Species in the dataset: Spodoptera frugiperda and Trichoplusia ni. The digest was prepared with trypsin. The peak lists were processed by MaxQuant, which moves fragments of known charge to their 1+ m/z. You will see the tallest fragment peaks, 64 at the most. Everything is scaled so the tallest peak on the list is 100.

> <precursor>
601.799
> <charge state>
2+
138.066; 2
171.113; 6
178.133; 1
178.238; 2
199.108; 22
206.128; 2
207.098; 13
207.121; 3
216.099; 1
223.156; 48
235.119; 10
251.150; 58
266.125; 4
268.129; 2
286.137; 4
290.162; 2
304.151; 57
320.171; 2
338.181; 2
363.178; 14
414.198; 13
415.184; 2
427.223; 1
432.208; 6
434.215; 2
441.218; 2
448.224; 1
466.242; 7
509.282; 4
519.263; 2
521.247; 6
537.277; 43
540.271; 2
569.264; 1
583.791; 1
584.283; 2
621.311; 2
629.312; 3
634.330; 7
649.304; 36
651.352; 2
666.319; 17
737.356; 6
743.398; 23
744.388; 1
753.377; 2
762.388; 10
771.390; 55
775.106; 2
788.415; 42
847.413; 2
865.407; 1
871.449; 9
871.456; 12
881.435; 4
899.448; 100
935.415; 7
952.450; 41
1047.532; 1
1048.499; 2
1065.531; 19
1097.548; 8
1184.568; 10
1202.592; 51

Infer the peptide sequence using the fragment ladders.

A neutral mass of 1201.583 Da follows from the precursor at m/z 601.799 with charge 2+.

y series, read from the C-terminus, beginning at water plus a proton (19.018):
y2 207.098: +188.080 = possibly G + M, or S + T
y3 304.151: +97.053 = P
y4 432.208: +128.057 = Q
y5 569.264: +137.056 = H
y6 666.319: +97.055 = P
y7 737.356: +71.037 = A
y9 952.450: +215.094 = possibly N + T, or Q + S
y10 1065.531: +113.081 = L/I
From: last y ion; to: whole peptide (MH+); difference: 137.06 = H

b-ion series, N-terminus onward, starting at 1.007 (a proton):
b2 251.150: +250.143 = possibly H + L/I
b3 338.181: +87.031 = S
b4 466.242: +128.061 = Q
b5 537.277: +71.035 = A
b6 634.330: +97.053 = P
b7 771.390: +137.060 = H
b8 899.448: +128.058 = Q
b10 1097.548: +198.100 = possibly P + T
Last b ion to MH+ minus water: 87.03 = S

Across the two ladders, b 1097.548 to the complement of y 207.098: 101.05 = T

The matching peptide is HLSQAPHQPTS; 1201.584 Da is its calculated mass. The ladders do not distinguish L from I.

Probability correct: 99%
Peak annotations:
171.113: internal PT-CO
199.108: internal PT
207.098: y2+
216.099: internal SQ
223.156: a2+
235.119: internal PH
251.150: b2+
266.125: internal HQ
286.137: y3-H2O+
304.151: y3+
320.171: b3-H2O+
338.181: b3+
363.178: internal PHQ
414.198: y4-H2O+
415.184: y4-NH3+
432.208: y4+
434.215: internal QAPH
441.218: b8-H2O++
466.242: b4+
509.282: a5+
519.263: b5-H2O+
537.277: b5+
540.271: b10-H2O++
569.264: y5+
634.330: b6+
666.319: y6+
737.356: y7+
743.398: a7+
753.377: b7-H2O+
771.390: b7+
847.413: y8-H2O+
871.449: a8+
881.435: b8-H2O+
899.448: b8+
935.415: y9-NH3+
952.450: y9+
1048.499: y10-NH3+
1065.531: y10+
1097.548: b10+
1202.592: prec+